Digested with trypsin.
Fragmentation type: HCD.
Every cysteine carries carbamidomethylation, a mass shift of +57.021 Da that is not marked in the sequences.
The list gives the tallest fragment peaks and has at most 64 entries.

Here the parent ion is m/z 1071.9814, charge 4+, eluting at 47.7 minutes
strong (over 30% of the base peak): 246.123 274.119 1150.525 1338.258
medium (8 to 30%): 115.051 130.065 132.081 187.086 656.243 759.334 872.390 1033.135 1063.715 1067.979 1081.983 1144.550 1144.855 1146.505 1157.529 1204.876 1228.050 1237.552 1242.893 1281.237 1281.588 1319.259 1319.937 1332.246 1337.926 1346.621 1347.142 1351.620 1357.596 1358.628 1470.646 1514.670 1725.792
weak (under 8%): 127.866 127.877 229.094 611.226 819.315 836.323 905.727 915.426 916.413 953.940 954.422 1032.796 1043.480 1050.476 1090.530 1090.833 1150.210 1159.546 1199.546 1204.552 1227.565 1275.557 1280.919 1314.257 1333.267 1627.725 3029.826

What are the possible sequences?
* SWGNNNYPQQRPEPYYQQQYTQYGHNQRPPYGYY (99%)

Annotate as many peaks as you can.
* 246.123 = a2
* 274.119 = b2
* 656.243 = b6-NH3
* 759.334 = y6
* 819.315 = b7-NH3
* 836.323 = b7
* 872.390 = y14^2
* 915.426 = y7
* 916.413 = b15^2
* 953.940 = y15^2
* 1032.796 = y24^3
* 1033.135 = y24^3 iso1
* 1043.480 = y8
* 1081.983 = y17^2
* 1150.525 = y27^3
* 1157.529 = y9
* 1204.876 = y28^3
* 1227.565 = y19^2
* 1242.893 = y29^3
* 1280.919 = y30^3
* 1314.257 = b32^3
* 1337.926 = y32^3
* 1338.258 = y32^3 iso1
* 1351.620 = y11
* 1357.596 = y21^2
* 1470.646 = y23^2
* 1514.670 = y12
* 1725.792 = y14-H2O

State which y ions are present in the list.
y6, y7, y8, y9, y11, y12, y14, y15, y17, y19, y21, y23, y24, y27, y28, y29, y30 and y32.

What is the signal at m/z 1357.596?
m/z 1357.596 represents y21^2, namely the last 21 residues (PYYQQQYTQYGHNQRPPYGYY), charge 2+.